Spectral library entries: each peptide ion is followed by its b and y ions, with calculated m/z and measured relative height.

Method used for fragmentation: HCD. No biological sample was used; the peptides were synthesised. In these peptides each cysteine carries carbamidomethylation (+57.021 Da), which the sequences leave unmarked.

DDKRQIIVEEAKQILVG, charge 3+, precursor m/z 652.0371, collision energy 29
175.1077 [63] [y2], 231.0612 [2] [b2], 288.1918 [6] [y3], 378.7036 [11] [b6^2],
435.2456 [27] [b7^2], 484.7798 [23] [b8^2], 549.3011 [13] [b9^2], 613.8224 [10] [b10^2],
643.3158 [7] [b5], 649.3409 [14] [b11^2], 713.3884 [30] [b12^2], 756.3999 [11] [b6],
777.4177 [35] [b13^2], 833.9598 [86] [b14^2], 857.5091 [5] [y8], 869.4839 [15] [b7],
890.5018 [100] [b15^2], 968.5524 [8] [b8], 986.5517 [7] [y9], 1085.6201 [4] [y10],
1097.5950 [3] [b9], 1226.6376 [3] [b10], 1297.6747 [3] [b11]

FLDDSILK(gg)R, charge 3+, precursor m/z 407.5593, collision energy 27
175.1190 [15] [y1], 261.1598 [13] [b2], 265.6741 [6] [y3^2], 322.2161 [2] [y4^2],
365.7321 [1] [y5^2], 376.1867 [5] [b3], 417.2568 [50] [y2], 423.2456 [1] [y6^2],
480.7591 [6] [y7^2], 491.2137 [6] [b4], 530.3409 [100] [y3], 537.3011 [3] [y8^2],
578.2457 [15] [b5], 643.4250 [14] [y4], 691.3297 [1] [b6], 730.4570 [14] [y5],
845.4839 [7] [y6], 960.5109 [5] [y7]

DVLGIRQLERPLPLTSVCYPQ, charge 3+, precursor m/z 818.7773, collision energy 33
147.0764 [19] [y1], 215.1026 [2] [b2], 244.1292 [100] [y2], 407.1925 [6] [y3],
695.9119 [3] [b12^2], 800.9803 [3] [b14^2], 851.5042 [3] [b15^2], 895.0201 [6] [b16^2],
895.5359 [5] [b8], 944.5544 [7] [b17^2], 1024.5786 [19] [b9], 1106.1013 [18] [b19^2]

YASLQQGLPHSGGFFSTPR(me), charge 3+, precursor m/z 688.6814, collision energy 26
189.1346 [6] [y1], 235.1077 [35] [b2], 322.1397 [22] [b3], 387.2350 [2] [y3],
474.2671 [3] [y4], 563.2824 [5] [b5], 602.2989 [75] [y11^2], 621.3355 [6] [y5],
658.8409 [9] [y12^2], 687.3517 [45] [y13^2], 748.3624 [2] [b7], 751.3810 [30] [y14^2],
815.4102 [46] [y15^2], 861.4465 [6] [b8], 871.9523 [23] [y16^2], 882.4468 [9] [y8],
915.4683 [100] [y17^2], 950.9869 [22] [y18^2], 969.4789 [12] [y9], 1106.5377 [2] [y10],
1203.5906 [20] [y11]

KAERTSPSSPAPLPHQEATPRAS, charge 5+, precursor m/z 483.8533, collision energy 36
106.0499 [2] [y1], 337.1850 [4] [b6^2], 385.7114 [3] [b7^2], 429.2274 [13] [b8^2],
430.2408 [14] [y4], 435.2299 [5] [y12^3], 472.7434 [100] [b9^2], 498.7465 [28] [y9^2],
521.2698 [5] [b10^2], 531.2885 [5] [y5], 547.2729 [68] [y10^2], 556.7884 [15] [b11^2],
602.3256 [9] [y6], 603.8149 [5] [y11^2], 652.3413 [24] [y12^2], 673.3628 [3] [b6],
687.8599 [2] [y13^2], 731.3682 [11] [y7], 857.4476 [2] [b8], 859.4268 [18] [y8],
944.4796 [1] [b9], 996.4857 [3] [y9], 1093.5385 [6] [y10]

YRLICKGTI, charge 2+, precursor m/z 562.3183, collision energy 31
132.1019 [23] [y1], 233.1496 [35] [y2], 320.1717 [22] [b2], 418.2660 [13] [y4],
433.2558 [14] [b3], 446.2471 [58] [b7^2], 496.7709 [86] [b8^2], 546.3398 [75] [b4],
578.2966 [18] [y5], 691.3807 [7] [y6], 706.3705 [85] [b5], 834.4655 [100] [b6],
891.4869 [36] [b7], 992.5346 [9] [b8]